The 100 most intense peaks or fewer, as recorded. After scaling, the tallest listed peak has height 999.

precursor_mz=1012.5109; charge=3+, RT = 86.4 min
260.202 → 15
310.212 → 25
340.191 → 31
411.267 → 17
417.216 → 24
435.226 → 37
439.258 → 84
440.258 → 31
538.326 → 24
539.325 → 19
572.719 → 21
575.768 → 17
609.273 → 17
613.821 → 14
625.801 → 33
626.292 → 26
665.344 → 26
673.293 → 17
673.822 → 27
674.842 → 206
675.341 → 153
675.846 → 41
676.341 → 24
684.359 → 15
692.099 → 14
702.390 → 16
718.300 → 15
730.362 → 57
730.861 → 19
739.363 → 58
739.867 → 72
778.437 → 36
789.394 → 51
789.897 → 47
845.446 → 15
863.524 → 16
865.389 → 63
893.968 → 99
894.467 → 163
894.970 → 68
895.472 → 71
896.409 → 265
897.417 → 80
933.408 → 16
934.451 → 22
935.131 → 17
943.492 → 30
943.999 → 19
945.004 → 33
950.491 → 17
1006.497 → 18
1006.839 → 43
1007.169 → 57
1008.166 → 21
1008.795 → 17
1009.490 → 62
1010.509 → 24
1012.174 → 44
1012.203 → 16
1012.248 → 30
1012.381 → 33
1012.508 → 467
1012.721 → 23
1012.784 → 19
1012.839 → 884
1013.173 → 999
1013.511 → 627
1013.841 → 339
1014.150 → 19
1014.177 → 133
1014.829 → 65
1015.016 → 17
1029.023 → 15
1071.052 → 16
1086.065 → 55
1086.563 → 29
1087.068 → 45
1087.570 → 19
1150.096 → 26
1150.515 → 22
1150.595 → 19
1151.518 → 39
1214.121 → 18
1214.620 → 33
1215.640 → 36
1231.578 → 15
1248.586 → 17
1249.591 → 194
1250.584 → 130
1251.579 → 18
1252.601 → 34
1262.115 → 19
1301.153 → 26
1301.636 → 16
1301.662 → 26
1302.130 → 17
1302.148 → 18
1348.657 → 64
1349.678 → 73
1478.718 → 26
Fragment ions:
y2 +LK: 260.202
y8: 896.409
y9 +L: 1009.490
y12 +PEI: 1348.657
y12^2+: 674.842
y13^2+ +E: 739.363
y15^2+ +IV: 845.446
y16^2+ +P: 893.968
y17^2+ +V: 943.492
y20^2+ +N(+0.98)GI: 1086.065
y21^2+ +Q: 1150.096
y22^2+ +Q: 1214.121
y23^2+ +C(+71.04): 1301.153
b4: 435.226
b5 +C(+71.04): 609.273
b7 +QQ: 865.389
b10 +N(+0.98)GI: 1150.515
b11 +V: 1249.591
y13-H2O^2+: 730.362
b4-H2O: 417.216
b11-H2O: 1231.578
parent-H2O^3+: 1006.497
parent-NH3^3+: 1006.839
parent^3+: 1012.508
int(IVP): 310.212
int(PIVE): 439.258
int(PIVE) isotope: 440.258
y12^2+ isotope: 675.341
y12^2+ 2nd isotope: 675.846
y13-H2O^2+ isotope: 730.861
y13^2+ isotope: 739.867
y16^2+ isotope: 894.467
y16^2+ 2nd isotope: 894.970
y16^2+ 3rd isotope: 895.472
y8 isotope: 897.417
y17^2+ isotope: 943.999
parent-NH3^3+ isotope: 1007.169
parent^3+ isotope: 1012.839
parent^3+ 2nd isotope: 1013.173
parent^3+ 3rd isotope: 1013.511
y20^2+ isotope: 1086.563
y20^2+ 2nd isotope: 1087.068
y20^2+ 3rd isotope: 1087.570
y21^2+ isotope: 1150.595
y22^2+ isotope: 1214.620
b11 isotope: 1250.584
b11 2nd isotope: 1251.579
y23^2+ isotope: 1301.662
Leading candidate: YASIC(+71.04)QQN(+0.98)GIVPIVEPEILPDGDHDLK
Probability correct: 85%
Error: +5.0 ppm | Explained intensity: 76% | Backbone bonds with an ion: 12 of 26 | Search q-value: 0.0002 | Neutral mass: 3034.511 Da | Residues whose order the peaks leave open: Y1-I4, N8-I10, I13-V14, P16-I18, P20-D25, L26-K27

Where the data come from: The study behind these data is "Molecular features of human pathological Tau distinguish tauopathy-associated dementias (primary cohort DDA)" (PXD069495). Organism(s): Homo sapiens. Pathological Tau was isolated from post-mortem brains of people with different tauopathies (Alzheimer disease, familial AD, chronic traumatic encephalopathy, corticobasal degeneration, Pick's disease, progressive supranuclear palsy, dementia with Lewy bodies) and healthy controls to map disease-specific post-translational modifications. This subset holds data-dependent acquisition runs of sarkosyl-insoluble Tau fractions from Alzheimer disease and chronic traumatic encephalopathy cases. Recorded for this sample: material: cerebral cortex; clinical group: chronic traumatic encephalopathy; extract: sarkosyl-insoluble fraction. The protease used was trypsin. Acquisition instrument: timsTOF Pro.